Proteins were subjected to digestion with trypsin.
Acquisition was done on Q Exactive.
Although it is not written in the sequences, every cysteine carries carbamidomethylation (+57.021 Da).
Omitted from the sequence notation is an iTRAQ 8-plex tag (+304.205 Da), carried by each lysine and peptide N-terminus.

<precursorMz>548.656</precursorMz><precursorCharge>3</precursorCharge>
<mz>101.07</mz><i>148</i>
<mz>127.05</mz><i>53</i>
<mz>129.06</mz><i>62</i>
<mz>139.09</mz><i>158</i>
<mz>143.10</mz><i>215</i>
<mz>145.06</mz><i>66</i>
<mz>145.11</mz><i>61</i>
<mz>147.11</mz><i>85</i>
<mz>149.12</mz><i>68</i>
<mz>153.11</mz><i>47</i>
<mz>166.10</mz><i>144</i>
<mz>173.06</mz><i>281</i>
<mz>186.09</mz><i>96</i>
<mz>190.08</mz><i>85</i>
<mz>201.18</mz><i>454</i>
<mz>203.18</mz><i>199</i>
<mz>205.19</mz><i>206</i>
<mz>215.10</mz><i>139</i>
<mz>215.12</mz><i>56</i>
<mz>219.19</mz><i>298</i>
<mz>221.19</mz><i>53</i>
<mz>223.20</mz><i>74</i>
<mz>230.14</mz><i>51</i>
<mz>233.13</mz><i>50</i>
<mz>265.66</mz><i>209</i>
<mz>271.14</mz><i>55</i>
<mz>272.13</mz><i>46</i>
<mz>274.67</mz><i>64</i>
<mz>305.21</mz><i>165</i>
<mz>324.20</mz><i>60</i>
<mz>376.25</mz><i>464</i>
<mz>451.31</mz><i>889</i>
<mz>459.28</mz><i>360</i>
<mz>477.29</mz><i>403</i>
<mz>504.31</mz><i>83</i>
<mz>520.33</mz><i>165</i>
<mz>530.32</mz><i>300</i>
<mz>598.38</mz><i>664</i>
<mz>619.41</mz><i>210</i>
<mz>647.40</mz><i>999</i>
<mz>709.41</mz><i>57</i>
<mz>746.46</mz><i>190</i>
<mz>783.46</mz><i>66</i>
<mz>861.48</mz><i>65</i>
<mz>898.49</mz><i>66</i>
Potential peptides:
* ATAVVDGQFK - near certain
Modified residues: only the fixed ones
Molecular formula: C60[13C]14H122N18[15N]2O21
Theoretical neutral mass: 1642.9504 Da
Bond coverage: 7 of 9
Species: Ctenopharyngodon idella
Order taken from the database: A3-V4, G7-Q8
Fragment annotation: immonium Q 101.07, internal GQ 186.09, cleaved tag 305.21, b1 376.25, y1 451.31, b2-H2O 459.28, b2 477.29, a3 520.33, b3-H2O 530.32, y2 598.38, a4 619.41, b4 647.40, y3-NH3 709.41, b5 746.46, y4 783.46, b6 861.48, y5 898.49